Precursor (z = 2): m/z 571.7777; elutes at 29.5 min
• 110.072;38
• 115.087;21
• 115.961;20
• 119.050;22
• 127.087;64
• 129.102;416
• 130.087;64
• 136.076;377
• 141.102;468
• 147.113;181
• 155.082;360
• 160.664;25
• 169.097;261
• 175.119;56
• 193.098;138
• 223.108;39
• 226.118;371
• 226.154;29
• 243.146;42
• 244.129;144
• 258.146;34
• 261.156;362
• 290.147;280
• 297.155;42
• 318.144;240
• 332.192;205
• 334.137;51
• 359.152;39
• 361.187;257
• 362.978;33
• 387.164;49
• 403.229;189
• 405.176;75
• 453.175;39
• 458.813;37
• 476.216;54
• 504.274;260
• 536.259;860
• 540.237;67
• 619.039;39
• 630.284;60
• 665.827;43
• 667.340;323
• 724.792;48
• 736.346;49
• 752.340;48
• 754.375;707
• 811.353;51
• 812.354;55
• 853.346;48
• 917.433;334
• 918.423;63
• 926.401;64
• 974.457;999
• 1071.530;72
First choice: APGYSYTAANK [confident]
Backbone bonds with an ion: 10 of 10 | Source protein: Cytochrome c (CYCS, P99999) | Protein positions: 44-54 | Precursor neutral mass: 1141.541 Da
Ions assigned: 127.087 (internal-PG-CO), 129.102 (y1-H2O+), 130.087 (y1-NH3+), 136.076 (imm. Y), 141.102 (a2+), 147.113 (y1+), 155.082 (internal-PG), 169.097 (b2+), 226.118 (b3+), 243.146 (y2-H2O+), 244.129 (y2-NH3+), 261.156 (y2+), 318.144 (internal-PGY), 332.192 (y3+), 403.229 (y4+), 405.176 (internal-PGYS), 476.216 (b5+), 504.274 (y5+), 536.259 (y10++), 667.340 (y6+), 754.375 (y7+), 811.353 (b8+), 917.433 (y8+), 974.457 (y9+)

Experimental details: The biological material was derived from Homo sapiens. Fragmentation used: HCD.